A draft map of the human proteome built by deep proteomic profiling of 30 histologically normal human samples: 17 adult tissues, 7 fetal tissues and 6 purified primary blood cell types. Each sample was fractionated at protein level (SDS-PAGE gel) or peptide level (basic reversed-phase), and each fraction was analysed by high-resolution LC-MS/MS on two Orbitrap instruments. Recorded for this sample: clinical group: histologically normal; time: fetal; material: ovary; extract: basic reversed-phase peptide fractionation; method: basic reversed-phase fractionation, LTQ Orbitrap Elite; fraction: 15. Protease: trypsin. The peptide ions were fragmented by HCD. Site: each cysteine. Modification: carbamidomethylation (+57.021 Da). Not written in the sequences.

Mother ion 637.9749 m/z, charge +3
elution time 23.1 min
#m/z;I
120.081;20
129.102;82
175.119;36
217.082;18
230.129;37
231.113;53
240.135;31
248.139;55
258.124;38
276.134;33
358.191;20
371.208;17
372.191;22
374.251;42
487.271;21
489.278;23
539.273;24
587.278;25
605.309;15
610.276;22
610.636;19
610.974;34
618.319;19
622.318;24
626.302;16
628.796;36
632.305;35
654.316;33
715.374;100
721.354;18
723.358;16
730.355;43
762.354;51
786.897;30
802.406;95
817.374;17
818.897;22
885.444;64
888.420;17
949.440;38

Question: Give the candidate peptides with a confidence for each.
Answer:
1. QFLSETEKM[Oxidation]SPEDRAK (0.99)

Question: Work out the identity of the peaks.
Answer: y(6) = 715.37, y(7) = 802.41, y(1)-H2O = 129.10, y(8)-CH4SO = 885.44, a(2) = 248.14, y(13)^2 = 762.35, y(13)-CH4SO^2 = 730.36, y(3) = 374.25, b(2)-H2O = 258.12, y(8) = 949.44, p-NH3^3 = 632.31, y(11)^2 = 654.32, b(2) = 276.13, y(14)-CH4SO^2 = 786.90, b(5)-H2O = 587.28, y(11)-CH4SO^2 = 622.32, y(9)^2 = 539.27, y(4) = 489.28, y(14)^2 = 818.90, b(3)-NH3 = 372.19, y(6)^2 = 358.19, imm F = 120.08, y(5) = 618.32, internal-SE = 217.08, b(7)-H2O = 817.37, b(3)-H2O = 371.21

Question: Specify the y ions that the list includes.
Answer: y3, y4, y5, y6, y7, y8, y9, y11, y13 and y14.

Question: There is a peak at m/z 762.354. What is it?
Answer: What appears at m/z 762.354 is y(13)^2, namely the last 13 residues (SETEKMSPEDRAK), charge 2+.

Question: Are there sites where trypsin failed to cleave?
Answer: After K8 and R14; 2 in total.